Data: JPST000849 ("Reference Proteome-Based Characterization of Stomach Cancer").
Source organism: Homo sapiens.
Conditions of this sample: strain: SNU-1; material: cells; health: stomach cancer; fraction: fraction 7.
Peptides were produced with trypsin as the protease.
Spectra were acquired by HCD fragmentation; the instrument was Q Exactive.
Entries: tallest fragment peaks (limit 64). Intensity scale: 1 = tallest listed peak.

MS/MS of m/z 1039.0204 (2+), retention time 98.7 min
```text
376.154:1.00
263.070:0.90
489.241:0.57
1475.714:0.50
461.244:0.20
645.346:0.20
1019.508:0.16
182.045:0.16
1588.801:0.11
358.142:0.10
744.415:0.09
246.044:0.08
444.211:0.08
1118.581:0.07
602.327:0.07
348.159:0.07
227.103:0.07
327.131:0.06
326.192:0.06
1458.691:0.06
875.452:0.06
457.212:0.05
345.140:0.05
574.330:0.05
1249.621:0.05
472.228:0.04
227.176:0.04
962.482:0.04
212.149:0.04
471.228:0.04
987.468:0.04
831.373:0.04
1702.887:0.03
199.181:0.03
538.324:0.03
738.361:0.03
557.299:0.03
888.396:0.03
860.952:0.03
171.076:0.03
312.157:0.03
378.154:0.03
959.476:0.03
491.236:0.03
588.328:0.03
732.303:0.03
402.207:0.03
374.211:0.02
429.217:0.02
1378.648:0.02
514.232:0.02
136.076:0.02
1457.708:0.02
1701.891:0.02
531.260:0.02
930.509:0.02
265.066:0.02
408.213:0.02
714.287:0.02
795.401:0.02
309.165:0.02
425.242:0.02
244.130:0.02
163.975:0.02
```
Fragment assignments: y2 212.149 | y3 326.192 | y5 588.328 | y6 645.346 | y7 744.415 | y8 875.452 | y9 962.482 | y10 1019.508 | y11 1118.581 | y12 1249.621 | y13 1378.648 | y14 1475.714 | y14++ 738.361 | y16 1701.891 | b2 263.070 | b3 376.154 | b4 489.241 | b5 602.327 | b15 1588.801 | y3-NH3 309.165 | y4-NH3 472.228 | y14-H2O 1457.708 | y14-NH3 1458.691 | b3-CH4SO 312.157 | b3-H2O 358.142 | b4-CH4SO 425.242 | b4-H2O 471.228 | b5-CH4SO 538.324 | a3 348.159 | a4 461.244 | a5 574.330 | int II-CO 199.181 | int PE 227.103 | int II 227.176 | int VGS 244.130 | int M[Oxidation]II 374.211 | int PEMV 457.212 | int PEMVG 514.232 | imm. Y 136.076 | y16 M+1 1702.887
Candidates:
* DM[Oxidation]IILPEMVGSMVGVYNGK[Label:13C(6)15N(2)] - 0.99
Formula: C84[13C]6H149N19[15N]2O28S3
Error: +3.7 ppm
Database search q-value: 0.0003
Organism: Homo sapiens
Stretches of unproven order: D1-M2, G18-K19